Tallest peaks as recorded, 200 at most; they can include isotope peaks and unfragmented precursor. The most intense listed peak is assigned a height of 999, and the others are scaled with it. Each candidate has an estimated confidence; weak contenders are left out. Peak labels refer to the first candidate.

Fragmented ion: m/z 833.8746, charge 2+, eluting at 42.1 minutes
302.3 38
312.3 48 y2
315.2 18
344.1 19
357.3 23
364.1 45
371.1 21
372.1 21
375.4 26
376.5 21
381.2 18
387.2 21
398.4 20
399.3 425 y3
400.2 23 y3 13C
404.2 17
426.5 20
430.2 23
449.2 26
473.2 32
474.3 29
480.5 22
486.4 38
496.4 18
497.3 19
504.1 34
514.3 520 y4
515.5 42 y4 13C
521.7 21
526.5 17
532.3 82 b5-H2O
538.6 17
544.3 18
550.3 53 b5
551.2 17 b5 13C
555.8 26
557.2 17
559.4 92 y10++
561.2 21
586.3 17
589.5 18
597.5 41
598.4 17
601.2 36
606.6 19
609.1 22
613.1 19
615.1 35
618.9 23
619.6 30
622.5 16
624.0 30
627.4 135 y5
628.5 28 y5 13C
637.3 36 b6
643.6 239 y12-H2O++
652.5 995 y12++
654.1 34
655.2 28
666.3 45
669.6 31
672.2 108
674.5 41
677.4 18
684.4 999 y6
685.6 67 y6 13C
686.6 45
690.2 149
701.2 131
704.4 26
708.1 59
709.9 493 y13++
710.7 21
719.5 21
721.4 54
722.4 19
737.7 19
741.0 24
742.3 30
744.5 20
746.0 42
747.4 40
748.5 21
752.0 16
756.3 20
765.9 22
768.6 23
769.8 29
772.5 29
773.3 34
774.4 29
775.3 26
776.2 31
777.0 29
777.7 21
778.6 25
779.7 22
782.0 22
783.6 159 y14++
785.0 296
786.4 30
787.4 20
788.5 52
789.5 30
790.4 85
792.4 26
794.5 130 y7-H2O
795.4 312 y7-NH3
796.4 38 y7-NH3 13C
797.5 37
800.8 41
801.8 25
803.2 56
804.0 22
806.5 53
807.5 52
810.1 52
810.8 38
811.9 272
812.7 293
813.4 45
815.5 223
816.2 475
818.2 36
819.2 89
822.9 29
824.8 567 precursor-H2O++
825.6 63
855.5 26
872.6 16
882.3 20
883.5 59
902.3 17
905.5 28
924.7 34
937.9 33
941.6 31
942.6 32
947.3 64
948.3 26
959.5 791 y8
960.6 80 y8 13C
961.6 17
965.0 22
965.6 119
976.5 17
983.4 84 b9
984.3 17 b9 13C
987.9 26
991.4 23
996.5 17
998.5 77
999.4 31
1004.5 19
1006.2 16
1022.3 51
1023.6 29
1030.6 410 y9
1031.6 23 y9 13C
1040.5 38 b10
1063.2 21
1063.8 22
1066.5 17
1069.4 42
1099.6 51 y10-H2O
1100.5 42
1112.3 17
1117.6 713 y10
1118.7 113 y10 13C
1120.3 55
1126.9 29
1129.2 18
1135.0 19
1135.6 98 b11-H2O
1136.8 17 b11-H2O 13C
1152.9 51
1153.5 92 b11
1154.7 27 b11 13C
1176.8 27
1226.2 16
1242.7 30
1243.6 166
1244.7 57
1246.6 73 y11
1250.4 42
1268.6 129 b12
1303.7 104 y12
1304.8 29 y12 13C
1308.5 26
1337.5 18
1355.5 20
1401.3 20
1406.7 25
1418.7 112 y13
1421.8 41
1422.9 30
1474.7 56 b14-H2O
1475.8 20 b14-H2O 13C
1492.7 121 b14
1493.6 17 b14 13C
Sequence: TFDGESAFQGIDSHR (almost certain)
PTMs: none; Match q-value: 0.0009; Taxon: Saccharomyces cerevisiae; Order not shown by the fragments: F8-Q9

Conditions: The analysed material came from Saccharomyces cerevisiae. The sample: material: mother cells; treatment: alpha-factor synchronization; time: one cell cycle after G1 release; fraction: fraction 4. Proteins were proteolysed with trypsin. Spectra from LTQ Orbitrap. MS2 resolution: low (0.5 m/z tolerance).